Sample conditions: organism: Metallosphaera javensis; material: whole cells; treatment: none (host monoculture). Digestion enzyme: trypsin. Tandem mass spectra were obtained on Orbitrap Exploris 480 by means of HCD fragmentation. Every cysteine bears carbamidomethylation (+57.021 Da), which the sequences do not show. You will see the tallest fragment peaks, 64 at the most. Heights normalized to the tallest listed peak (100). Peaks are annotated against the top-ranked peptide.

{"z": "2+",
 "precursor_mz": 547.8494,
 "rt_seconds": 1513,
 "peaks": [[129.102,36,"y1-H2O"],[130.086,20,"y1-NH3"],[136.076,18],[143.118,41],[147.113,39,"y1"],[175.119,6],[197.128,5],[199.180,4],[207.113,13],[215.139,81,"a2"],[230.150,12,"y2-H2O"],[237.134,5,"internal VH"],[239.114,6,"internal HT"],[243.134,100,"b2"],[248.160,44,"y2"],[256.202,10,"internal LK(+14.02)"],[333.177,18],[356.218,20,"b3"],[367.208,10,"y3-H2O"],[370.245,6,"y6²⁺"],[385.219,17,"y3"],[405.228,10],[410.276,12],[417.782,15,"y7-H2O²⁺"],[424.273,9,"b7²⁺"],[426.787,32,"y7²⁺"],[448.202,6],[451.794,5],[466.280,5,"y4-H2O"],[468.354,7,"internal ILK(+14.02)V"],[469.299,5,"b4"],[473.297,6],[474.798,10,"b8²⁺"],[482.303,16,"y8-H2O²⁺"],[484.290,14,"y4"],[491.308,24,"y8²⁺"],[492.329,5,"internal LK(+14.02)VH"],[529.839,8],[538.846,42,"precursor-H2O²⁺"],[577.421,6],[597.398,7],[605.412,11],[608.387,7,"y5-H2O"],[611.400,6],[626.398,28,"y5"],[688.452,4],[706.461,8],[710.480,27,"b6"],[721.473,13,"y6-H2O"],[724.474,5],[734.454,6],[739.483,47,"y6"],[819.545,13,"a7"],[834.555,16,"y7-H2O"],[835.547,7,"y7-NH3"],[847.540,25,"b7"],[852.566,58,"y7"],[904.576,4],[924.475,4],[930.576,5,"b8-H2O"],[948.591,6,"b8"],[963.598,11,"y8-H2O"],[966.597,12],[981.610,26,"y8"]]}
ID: LEILK(+14.02)VHTK (probable, 90%)
Molecular formula: C51H91N13O13
Matched intensity: 80%
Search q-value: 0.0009